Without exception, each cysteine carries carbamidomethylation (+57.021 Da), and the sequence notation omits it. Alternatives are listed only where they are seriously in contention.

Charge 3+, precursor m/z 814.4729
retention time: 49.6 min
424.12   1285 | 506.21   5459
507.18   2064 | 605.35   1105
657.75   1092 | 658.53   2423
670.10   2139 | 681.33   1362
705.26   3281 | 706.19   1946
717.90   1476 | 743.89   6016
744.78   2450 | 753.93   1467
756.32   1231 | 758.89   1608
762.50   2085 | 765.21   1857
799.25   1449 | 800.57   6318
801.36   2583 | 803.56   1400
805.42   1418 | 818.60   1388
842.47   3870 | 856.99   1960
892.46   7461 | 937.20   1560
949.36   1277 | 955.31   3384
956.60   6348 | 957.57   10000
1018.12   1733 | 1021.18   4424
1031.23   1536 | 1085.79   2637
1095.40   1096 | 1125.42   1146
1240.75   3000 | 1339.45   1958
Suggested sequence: GTIEKEAILGDIVANVIAKPSFR - 0.99
Elemental formula: C110H185N29O33 | Monoisotopic mass: 2440.3690 Da | Protein's organism: Trichococcus patagoniensis
Assigned peaks: [(506.21, "y(4)"), (507.18, "y(4) iso1"), (657.75, "y(12)++"), (681.33, "y(19)+++"), (705.26, "y(6)"), (743.89, "y(14)++"), (753.93, "b(15)-H2O++"), (800.57, "y(15)++"), (803.56, "b(16)-H2O++"), (818.60, "y(7)"), (842.47, "b(8)"), (856.99, "y(16)++"), (892.46, "y(17)++"), (955.31, "b(9)"), (1021.18, "y(19)++"), (1085.79, "y(20)++"), (1125.42, "b(22)-H2O++ or b(22)-NH3++"), (1240.75, "b(12)")]

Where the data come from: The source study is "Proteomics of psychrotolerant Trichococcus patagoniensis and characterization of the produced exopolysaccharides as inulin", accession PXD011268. organism=Trichococcus patagoniensis. Sample details: strain: DSM 18806T; material: cells; treatment: growth at 0 °C; extract: French press lysate, in-gel tryptic digest; fraction: gel slice c. Enzymatic digestion was performed using trypsin. Peptides were fragmented with CID and the spectra were recorded on LTQ Orbitrap. MS2 resolution: low (0.5 m/z tolerance).